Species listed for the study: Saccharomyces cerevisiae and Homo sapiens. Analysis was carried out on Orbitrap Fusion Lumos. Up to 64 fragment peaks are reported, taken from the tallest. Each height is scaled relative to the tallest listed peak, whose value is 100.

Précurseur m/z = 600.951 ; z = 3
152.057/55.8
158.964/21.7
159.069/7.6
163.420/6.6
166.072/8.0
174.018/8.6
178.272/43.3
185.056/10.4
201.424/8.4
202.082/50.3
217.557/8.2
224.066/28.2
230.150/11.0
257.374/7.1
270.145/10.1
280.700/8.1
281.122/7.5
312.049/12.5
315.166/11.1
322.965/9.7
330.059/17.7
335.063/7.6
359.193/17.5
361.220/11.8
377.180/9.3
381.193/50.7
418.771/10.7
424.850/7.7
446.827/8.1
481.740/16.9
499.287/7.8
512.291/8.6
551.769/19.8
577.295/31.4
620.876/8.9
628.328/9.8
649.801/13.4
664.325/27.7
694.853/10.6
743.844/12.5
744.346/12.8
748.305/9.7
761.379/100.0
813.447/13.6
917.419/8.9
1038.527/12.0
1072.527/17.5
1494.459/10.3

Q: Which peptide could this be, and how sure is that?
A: SNISTKS[Phospho]LEPSSESVR (0.95)

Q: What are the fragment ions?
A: 185.056 (b2-NH3), 202.082 (b2), 230.150 (TK internal), 315.166 (b3), 361.220 (y3), 381.193 (y7^2+), 577.295 (y5), 649.801 (y11^2+), 664.325 (y6), 694.853 (y13-H3PO4^2+), 743.844 (y13^2+), 744.346 (y7-NH3), 761.379 (y7), 813.447 (b8-H3PO4), 1072.527 (y10-H3PO4)

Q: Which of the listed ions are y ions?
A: y3, y5, y6, y7, y11 and y13.

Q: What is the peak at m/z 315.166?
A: m/z 315.166 is labelled b3, which refers to the first 3 residues (SNI), charge 1+.

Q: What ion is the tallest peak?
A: m/z 761.379, ion y7, the last 7 residues (PSSESVR), charge 1+.

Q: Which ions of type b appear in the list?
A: b2 and b3.